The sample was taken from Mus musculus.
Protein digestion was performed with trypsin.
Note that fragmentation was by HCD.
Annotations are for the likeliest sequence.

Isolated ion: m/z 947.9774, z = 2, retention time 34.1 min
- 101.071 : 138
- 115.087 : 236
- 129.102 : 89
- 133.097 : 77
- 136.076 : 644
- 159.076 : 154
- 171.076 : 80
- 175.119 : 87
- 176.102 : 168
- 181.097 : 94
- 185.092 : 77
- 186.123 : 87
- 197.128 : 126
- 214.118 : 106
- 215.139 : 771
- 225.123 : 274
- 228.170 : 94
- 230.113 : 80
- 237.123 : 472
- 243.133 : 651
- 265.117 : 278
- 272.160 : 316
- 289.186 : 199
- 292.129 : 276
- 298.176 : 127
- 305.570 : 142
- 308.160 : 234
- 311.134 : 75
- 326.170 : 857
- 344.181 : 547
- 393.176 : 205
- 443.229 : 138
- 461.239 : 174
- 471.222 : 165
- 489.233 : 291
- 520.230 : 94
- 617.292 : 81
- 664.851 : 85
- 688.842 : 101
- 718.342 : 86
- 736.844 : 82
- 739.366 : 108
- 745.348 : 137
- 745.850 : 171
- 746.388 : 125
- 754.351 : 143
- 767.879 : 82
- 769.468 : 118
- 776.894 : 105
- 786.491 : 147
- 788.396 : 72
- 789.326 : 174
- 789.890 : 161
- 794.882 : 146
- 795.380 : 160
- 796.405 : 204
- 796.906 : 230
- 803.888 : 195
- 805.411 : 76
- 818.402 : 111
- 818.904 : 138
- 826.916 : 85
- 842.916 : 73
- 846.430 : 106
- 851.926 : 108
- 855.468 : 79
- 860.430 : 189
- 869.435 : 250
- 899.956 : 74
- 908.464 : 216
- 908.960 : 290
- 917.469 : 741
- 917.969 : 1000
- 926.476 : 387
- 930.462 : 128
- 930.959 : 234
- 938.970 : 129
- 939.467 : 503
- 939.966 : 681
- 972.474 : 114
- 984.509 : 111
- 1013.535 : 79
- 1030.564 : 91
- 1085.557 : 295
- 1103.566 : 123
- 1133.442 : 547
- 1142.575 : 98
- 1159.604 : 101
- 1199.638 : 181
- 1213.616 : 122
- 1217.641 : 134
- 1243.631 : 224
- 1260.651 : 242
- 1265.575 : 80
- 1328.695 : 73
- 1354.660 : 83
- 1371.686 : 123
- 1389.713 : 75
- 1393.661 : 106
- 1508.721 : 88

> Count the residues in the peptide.
15 residues.

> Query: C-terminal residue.
R = arginine.

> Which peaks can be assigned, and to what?
y1 +R[Deamidated] 176.102, y2 +L 289.186, y6 786.491, y8 +ED 1030.564, y9 +E 1159.604, y10 +T 1260.651, y13^2 +TYQ 826.916, b2 +EL 243.133, b3 +T 344.181, b11 1393.661, b12^2 +N 754.351, b13^2 +V 803.888, b14^2 +L 860.430, y1-17 159.076, y2-17 272.160, y6-17 769.468, y8-17 1013.535, y9-17 1142.575, y10-17 1243.631, y11-17 1371.686, y12-17^2 767.879, y13-17^2 818.402, b2-18 225.123, b3-18 326.170, b4-18 489.233, b5-18 617.292, b6-18 718.342, b12-18^2 745.348, b13-18^2 794.882, b13-17^2 795.380, a2 215.139, parent-18^2 938.970, parent-17^2 939.467, int NV-28 186.123, int NV 214.118, int QT 230.113, int TY-28 237.123, int TY 265.117, int YQ 292.129, int TYQ 393.176, immonium Q 101.071, immonium Y 136.076, b12-18^2 iso1 745.850, y13-17^2 iso1 818.904, parent-17^2 iso1 939.966

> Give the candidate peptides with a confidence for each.
ELTYQTEEDRKNVLR[Deamidated]
Chance of being right: 90%

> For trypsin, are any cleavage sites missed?
2 missed, following R10 and K11.

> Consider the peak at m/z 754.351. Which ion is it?
m/z 754.351 represents b12^2, namely the first 12 residues (ELTYQTEEDRKN), charge 2+.

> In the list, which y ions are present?
y1, y2, y6, y8, y9, y10 and y13.

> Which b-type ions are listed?
b2, b3, b11, b12, b13 and b14.